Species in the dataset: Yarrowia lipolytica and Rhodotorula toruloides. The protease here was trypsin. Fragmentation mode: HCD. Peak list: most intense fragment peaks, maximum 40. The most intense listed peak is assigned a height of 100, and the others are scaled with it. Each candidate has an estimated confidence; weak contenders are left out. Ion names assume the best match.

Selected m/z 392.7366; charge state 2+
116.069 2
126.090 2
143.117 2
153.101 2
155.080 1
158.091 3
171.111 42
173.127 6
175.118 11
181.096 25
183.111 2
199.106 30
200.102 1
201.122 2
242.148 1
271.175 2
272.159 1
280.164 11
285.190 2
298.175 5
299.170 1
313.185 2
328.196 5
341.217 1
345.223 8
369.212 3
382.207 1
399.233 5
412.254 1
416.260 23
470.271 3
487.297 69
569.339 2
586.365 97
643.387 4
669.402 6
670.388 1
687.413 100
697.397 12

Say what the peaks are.
y7+ 687.413
y6+ 586.365
y5+ 487.297
a2+ 171.111
b2+ 199.106
b2-H2O+ 181.096
y4+ 416.260
y1+ 175.118
b3-H2O+ 280.164
y3+ 345.223
int. TV-CO 173.127
y7-H2O+ 669.402
b3+ 298.175
y3-NH3+ 328.196
y4-NH3+ 399.233
y5-NH3+ 470.271
y1-NH3+ 158.091
b4+ 369.212
int. TV 201.122
y2-NH3+ 271.175
y6-NH3+ 569.339
int. TV-H2O 183.111
int. AAGL 313.185
a4+ 341.217
int. TVA 272.159
y7-NH3+ 670.388
int. VAA 242.148
int. AAG 200.102
int. VAAG 299.170

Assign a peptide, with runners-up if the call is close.
#1 PTVAAGLR (prob. 99%)

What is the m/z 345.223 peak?
m/z: 345.223 | Ion: y3+ | Description: the last 3 residues (GLR), charge 1+

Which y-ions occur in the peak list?
y1, y3, y4, y5, y6 and y7.